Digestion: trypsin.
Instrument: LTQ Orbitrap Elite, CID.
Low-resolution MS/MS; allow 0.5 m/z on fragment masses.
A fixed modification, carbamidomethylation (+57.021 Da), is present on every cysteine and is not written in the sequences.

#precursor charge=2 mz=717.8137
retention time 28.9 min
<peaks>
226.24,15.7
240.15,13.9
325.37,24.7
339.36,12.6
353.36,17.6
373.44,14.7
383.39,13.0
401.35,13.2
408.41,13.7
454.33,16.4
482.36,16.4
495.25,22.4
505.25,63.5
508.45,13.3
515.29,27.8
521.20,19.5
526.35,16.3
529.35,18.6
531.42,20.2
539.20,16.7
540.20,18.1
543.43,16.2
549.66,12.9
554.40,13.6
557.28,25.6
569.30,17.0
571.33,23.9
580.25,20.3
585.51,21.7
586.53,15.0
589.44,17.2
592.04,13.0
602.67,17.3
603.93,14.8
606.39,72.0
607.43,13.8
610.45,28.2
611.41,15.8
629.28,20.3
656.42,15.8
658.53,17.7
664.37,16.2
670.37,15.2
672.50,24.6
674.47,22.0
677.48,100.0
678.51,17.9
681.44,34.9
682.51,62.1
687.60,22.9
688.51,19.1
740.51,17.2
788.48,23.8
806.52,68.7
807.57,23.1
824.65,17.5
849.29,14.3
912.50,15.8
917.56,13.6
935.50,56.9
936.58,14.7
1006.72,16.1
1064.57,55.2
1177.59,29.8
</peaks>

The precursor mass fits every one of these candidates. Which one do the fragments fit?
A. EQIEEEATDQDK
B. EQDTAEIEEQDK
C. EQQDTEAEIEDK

(A)
Matched b and y ion counts: 10 for A, 5 for B and 3 for C.

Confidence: 99%
Ion assignments: 505.25 is y4, 606.39 is y5, 677.48 is y6, 339.36 is y6++, 806.52 is y7, 935.50 is y8, 1064.57 is y9, 1177.59 is y10, 629.28 is b5, 788.48 is y7-H2O, 240.15 is b2-H2O, 353.36 is b3-H2O, 482.36 is b4-H2O, 912.50 is b8-H2O, 589.44 is y10++ or y5-NH3, 607.43 is y5 iso1, 678.51 is y6 iso1, 807.57 is y7 iso1, 936.58 is y8 iso1